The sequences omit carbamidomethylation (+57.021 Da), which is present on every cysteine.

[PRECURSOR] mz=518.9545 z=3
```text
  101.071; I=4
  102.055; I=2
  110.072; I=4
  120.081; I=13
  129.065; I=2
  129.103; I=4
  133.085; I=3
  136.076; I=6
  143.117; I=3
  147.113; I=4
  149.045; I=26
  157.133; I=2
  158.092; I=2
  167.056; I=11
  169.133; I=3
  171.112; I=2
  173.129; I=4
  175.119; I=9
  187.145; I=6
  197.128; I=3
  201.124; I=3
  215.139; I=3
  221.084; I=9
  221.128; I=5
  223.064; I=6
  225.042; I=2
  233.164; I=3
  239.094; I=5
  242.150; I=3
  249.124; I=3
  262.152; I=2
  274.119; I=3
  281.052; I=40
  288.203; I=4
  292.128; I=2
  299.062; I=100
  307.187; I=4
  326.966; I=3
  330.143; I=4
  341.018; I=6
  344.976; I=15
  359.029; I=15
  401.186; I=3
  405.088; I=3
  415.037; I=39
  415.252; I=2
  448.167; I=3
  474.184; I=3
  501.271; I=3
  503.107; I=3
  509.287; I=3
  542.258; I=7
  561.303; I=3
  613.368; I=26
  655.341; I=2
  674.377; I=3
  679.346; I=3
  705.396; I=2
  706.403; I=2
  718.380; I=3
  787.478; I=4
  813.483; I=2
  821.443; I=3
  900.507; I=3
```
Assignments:
175.119  y1 +R
288.203  y2 +L
613.368  y5 +PVE
307.187  y5^2
813.483  y7 +SL
900.507  y8 +S
542.258  b6
655.341  b7 +I
158.092  y1-17
101.071  a1
102.055  Imm-E
Sequences that fit: {"QEAAAAISSLPVELR": 0.90}
Modifications: none
Theoretical neutral mass: 1553.8413 Da
Precursor error: +0.2 ppm
Matched intensity: 14%
Bonds covered: 6 of 14
Protein: DamX-related protein (VC_A0573, Q9KM16)
Position in protein: 157-171
Taxon: Vibrio cholerae
Measured neutral mass: 1553.842 Da

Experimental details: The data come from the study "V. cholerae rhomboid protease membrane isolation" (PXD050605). Sample source (organism): Vibrio cholerae O1 biovar El Tor str. N16961. Conditions of this sample: strain: N16961; material: membrane fraction; fraction: gel band 10. Digestion protease: trypsin. Acquisition instrument: Orbitrap Fusion Lumos.